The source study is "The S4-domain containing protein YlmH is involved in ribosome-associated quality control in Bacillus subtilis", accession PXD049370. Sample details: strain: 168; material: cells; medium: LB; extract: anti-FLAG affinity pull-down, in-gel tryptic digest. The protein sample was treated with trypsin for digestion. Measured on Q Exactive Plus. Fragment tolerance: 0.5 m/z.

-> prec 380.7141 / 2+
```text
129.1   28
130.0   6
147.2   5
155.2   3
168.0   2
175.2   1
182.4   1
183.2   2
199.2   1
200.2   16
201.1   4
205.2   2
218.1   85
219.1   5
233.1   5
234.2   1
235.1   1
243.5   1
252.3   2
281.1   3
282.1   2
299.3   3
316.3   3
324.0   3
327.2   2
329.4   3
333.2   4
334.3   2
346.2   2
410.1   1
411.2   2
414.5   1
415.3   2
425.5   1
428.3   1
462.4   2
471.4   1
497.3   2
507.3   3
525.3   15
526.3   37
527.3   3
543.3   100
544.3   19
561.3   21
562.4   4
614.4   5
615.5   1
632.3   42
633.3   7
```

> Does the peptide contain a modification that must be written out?
No, there is none to report.

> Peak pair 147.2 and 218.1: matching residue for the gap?
The two peaks differ by 70.9; this matches alanine (A), residue mass 71.0.

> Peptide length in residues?
It contains 7 residues.

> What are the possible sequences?
KAVEDAK
Estimated confidence: 99%

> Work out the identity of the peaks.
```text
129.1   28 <y1-H2O>
130.0   6 <?>
147.2   5 <y1>
155.2   3 <?>
168.0   2 <?>
175.2   1 <?>
182.4   1 <?>
183.2   2 <b2-NH3>
199.2   1 <?>
200.2   16 <b2>
201.1   4 <?>
205.2   2 <?>
218.1   85 <y2>
219.1   5 <?>
233.1   5 <?>
234.2   1 <?>
235.1   1 <?>
243.5   1 <?>
252.3   2 <?>
281.1   3 <?>
282.1   2 <?>
299.3   3 <b3>
316.3   3 <?>
324.0   3 <?>
327.2   2 <?>
329.4   3 <?>
333.2   4 <y3>
334.3   2 <?>
346.2   2 <?>
410.1   1 <?>
411.2   2 <?>
414.5   1 <?>
415.3   2 <?>
425.5   1 <?>
428.3   1 <?>
462.4   2 <y4>
471.4   1 <?>
497.3   2 <?>
507.3   3 <?>
525.3   15 <b5-H2O>
526.3   37 <b5-NH3>
527.3   3 <b5-NH3 isotope>
543.3   100 <b5>
544.3   19 <?>
561.3   21 <y5>
562.4   4 <y5 isotope>
614.4   5 <?>
615.5   1 <?>
632.3   42 <y6>
633.3   7 <y6 isotope>
```

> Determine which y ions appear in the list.
y1, y2, y3, y4, y5 and y6.